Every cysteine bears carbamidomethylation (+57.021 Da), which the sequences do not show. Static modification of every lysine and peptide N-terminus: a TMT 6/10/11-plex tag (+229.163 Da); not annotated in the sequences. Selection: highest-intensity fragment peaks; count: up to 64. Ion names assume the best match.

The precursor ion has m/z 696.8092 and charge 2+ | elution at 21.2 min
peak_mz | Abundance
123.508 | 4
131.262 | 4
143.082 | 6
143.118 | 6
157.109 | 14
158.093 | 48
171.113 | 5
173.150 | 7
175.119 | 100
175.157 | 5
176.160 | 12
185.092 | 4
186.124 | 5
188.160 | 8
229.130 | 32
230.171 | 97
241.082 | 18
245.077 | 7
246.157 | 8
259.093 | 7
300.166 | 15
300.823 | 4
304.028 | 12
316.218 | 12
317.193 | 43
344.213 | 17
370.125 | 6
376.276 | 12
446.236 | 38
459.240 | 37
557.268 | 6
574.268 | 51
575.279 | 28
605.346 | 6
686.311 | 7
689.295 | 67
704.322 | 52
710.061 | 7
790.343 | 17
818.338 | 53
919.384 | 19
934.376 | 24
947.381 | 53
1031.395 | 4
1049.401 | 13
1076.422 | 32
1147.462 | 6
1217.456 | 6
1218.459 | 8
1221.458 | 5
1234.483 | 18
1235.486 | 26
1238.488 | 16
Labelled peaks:
int(AA): 143.082
y1-H2O+: 157.109
y1-NH3+: 158.093
y1+: 175.119
y2-NH3+: 229.130
cleaved tag: 230.171
int(EE-H2O): 241.082
int(DE): 245.077
y2+: 246.157
int(EE): 259.093
y3-NH3+: 300.166
a1+: 316.218
y3+: 317.193
b1+: 344.213
y4+: 446.236
b2+: 459.240
y5-H2O+: 557.268
b3+: 574.268
y5+: 575.279
y6-H2O+: 686.311
b4+: 689.295
y6+: 704.322
a5+: 790.343
b5+: 818.338
a6+: 919.384
y8+: 934.376
b6+: 947.381
y9-H2O+: 1031.395
y9+: 1049.401
b7+: 1076.422
b8+: 1147.462
Peptide: NDDDEEEAAR (prob. 99%)
Modifications: only the fixed ones
Calculated mass: 1391.6004 Da
Precursor error: +2.5 ppm
Explained intensity: 83%
Cleavages seen: 9 of 9
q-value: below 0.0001
Protein: Caldesmon 1 (Cald1, E9QA15)
Measured neutral mass: 1391.604 Da
Order not shown by the fragments: none

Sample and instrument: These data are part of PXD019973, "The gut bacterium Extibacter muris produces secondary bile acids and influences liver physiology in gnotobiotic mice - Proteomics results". The sample comes from Mus musculus. Mice were colonized from birth with the minimal microbiota Oligo-MM with or without Extibacter muris and fed a low-fat or high-fat diet for eight weeks. Liver proteomes were measured by TMT-labelled untargeted proteomics to assess the effect of E. muris colonization. Conditions of this sample: material: liver. Digestion protease: trypsin. For these measurements the instrument was Q Exactive HF.